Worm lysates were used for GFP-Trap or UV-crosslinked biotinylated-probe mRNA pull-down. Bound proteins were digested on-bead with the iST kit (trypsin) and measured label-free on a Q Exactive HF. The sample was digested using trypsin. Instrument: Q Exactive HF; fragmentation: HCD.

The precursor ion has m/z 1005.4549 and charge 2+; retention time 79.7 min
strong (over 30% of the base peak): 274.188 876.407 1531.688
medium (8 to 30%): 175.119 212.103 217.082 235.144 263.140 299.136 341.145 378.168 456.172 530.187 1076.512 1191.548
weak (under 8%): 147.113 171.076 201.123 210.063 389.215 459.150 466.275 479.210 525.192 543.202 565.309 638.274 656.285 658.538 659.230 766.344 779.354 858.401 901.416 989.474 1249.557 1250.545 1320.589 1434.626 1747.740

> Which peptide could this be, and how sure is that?
YVDTPNEDSIPSTSDDVR, 99%

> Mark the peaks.
y1 175.119
internal SI 201.123
internal PN 212.103
internal DT 217.082
a2 235.144
b2 263.140
y2 274.188
internal PNE 341.145
b3 378.168
y3 389.215
internal PNED 456.172
b4 479.210
internal PNEDS 543.202
internal PNEDSI 656.285
y14^2 766.344
y7 779.354
y8-18 858.401
y8 876.407
y9 989.474
y10 1076.512
y11 1191.548
y12 1320.589
y13 1434.626
y14 1531.688
y16 1747.740

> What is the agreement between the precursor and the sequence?
Referenced to the computed m/z of 1005.4504, the error is +4.5 ppm.